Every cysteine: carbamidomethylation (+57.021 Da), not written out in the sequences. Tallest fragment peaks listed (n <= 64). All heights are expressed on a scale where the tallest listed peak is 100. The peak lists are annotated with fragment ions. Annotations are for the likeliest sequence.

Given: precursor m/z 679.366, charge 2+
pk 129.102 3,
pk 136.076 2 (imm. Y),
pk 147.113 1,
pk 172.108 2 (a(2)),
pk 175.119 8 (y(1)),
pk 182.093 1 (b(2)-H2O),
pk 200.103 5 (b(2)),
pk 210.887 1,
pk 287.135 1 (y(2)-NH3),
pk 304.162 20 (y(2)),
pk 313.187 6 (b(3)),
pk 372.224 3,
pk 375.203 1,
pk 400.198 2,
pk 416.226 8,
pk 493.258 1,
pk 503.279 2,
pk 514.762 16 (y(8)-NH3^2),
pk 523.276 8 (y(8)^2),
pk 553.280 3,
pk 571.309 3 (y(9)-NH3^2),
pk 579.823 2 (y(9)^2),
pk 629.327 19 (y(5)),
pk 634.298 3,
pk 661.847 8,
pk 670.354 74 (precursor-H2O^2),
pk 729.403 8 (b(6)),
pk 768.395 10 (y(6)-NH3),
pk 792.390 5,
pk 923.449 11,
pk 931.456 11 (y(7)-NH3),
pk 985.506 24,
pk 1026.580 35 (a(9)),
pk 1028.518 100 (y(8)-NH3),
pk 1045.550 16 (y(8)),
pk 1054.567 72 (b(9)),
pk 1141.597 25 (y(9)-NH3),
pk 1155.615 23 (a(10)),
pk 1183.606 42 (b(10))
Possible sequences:
  QALPYRPVEER 99%
Chemical formula: C60H96N18O18; Monoisotopic mass: 1356.7150 Da; Intensity explained: 87%; Cleavages seen: 5 of 10

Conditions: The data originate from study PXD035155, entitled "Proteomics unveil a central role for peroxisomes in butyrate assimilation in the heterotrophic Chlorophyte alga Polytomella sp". Organism of origin: Polytomella sp. SAG 198.80. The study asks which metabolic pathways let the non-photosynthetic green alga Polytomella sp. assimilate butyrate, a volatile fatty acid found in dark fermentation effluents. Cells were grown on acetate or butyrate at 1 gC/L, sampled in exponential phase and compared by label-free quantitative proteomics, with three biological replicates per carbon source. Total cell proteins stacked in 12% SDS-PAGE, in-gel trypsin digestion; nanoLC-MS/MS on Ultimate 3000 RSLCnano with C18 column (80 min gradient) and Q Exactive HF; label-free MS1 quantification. enzyme=trypsin. Which instrument? Q Exactive HF.